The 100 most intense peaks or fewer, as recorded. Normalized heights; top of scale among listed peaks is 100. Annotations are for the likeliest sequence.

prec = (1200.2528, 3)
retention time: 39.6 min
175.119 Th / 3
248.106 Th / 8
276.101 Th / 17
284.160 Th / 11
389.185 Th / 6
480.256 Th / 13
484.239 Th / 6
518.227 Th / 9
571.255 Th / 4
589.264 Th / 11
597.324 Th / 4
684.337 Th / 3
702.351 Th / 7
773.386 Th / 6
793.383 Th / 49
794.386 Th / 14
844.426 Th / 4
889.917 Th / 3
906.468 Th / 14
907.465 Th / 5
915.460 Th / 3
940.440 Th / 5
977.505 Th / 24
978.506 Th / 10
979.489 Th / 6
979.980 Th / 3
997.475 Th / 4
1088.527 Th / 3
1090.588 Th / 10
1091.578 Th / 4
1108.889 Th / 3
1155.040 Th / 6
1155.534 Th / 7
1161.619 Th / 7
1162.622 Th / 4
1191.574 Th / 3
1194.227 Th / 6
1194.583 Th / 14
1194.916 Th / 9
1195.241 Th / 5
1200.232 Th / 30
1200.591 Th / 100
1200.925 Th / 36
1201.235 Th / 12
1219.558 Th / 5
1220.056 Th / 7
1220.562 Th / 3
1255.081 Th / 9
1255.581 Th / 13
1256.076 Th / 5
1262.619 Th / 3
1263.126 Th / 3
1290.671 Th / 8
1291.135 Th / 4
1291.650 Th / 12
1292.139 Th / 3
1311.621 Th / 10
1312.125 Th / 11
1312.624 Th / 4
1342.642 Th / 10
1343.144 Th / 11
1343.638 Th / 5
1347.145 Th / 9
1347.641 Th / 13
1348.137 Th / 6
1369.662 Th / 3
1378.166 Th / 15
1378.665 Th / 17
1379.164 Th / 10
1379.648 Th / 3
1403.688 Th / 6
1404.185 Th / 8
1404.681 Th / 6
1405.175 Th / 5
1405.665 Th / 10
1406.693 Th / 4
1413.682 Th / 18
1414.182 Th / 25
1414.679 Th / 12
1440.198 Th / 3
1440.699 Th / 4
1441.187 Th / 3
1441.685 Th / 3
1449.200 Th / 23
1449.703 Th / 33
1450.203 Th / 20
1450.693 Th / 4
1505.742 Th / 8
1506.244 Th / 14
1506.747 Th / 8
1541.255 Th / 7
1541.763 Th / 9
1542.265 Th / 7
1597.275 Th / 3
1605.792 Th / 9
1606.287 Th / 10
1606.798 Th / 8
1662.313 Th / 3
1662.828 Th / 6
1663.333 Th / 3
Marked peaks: y1 +R (175.119), y4 +FSA (480.256), y7 +PTD (793.383), y8 +L (906.468), y9 +A (977.505), y10 +I (1090.588), y11 +A (1161.619), y12 +E (1290.671), y15 +SLD (1605.792), y18(2+) +HTN (979.489), y23(2+) (1262.619), y24(2+) +G (1291.135), y25(2+) +C (1342.642), y26(2+) +A (1378.166), y27(2+) +A (1413.682), y28(2+) +A (1449.200), y29(2+) +L (1505.742), y30(2+) +A (1541.255), y32(2+) +IE (1662.313), b2 +TC[Propionamide] (276.101), b3 +I (389.185), b4 +E (518.227), b5 +A (589.264), b6 +L (702.351), b7 +A (773.386), b8 +A (844.426), b9 +A (915.460), b17(2+) (889.917), b18(2+) +T (940.440), b19(2+) +N (997.475), b22(2+) +SLD (1155.040), b23(2+) +E (1219.558), b24(2+) +A (1255.081), b25(2+) +I (1311.621), b26(2+) +A (1347.145), b27(2+) +L (1403.688), y26-NH3(2+) (1369.662), y28-H2O(2+) (1440.198), y31-NH3(2+) (1597.275), b5-H2O (571.255), b6-H2O (684.337), b21-H2O(2+) (1088.527), a2 (248.106), parent-H2O(3+) (1194.227), parent-NH3(3+) (1194.583), y7 iso1 (794.386), y8 iso1 (907.465), y9 iso1 (978.506), b22(2+) iso1 (1155.534), y11 iso1 (1162.622), parent-NH3(3+) iso1 (1194.916), parent-NH3(3+) iso2 (1195.241), b23(2+) iso1 (1220.056), b23(2+) iso2 (1220.562), b24(2+) iso1 (1255.581), b24(2+) iso2 (1256.076), y23(2+) iso1 (1263.126), b25(2+) iso1 (1312.125), b25(2+) iso2 (1312.624), y25(2+) iso1 (1343.144), y25(2+) iso2 (1343.638), b26(2+) iso1 (1347.641), b26(2+) iso2 (1348.137), y26(2+) iso1 (1378.665), y26(2+) iso2 (1379.164), b27(2+) iso1 (1404.185), b27(2+) iso2 (1404.681), b27(2+) iso3 (1405.175), y27(2+) iso1 (1414.182), y27(2+) iso2 (1414.679), y28-H2O(2+) iso1 (1440.699), y28(2+) iso1 (1449.703), y28(2+) iso2 (1450.203), y28(2+) iso3 (1450.693), y29(2+) iso1 (1506.244), y29(2+) iso2 (1506.747), y30(2+) iso1 (1541.763), y30(2+) iso2 (1542.265), y15 iso1 (1606.798), y32(2+) iso1 (1662.828), y32(2+) iso2 (1663.333)
Hits:
1) TC[Propionamide]IEALAAACGHTQSLHTNSLDEAIALPTDFSAR - likely, 75%
2) anything else - long shot, 25%

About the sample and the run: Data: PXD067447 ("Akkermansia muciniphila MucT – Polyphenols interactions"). The sample was prepared from Akkermansia muciniphila ATCC BAA-835. Experimental condition: strain: MucT (ATCC BAA-835); material: cells; medium: basal medium; treatment: vehicle control; time: 21 h. The protein sample was treated with trypsin for digestion. Instrument: Orbitrap Exploris 480; fragmentation: HCD.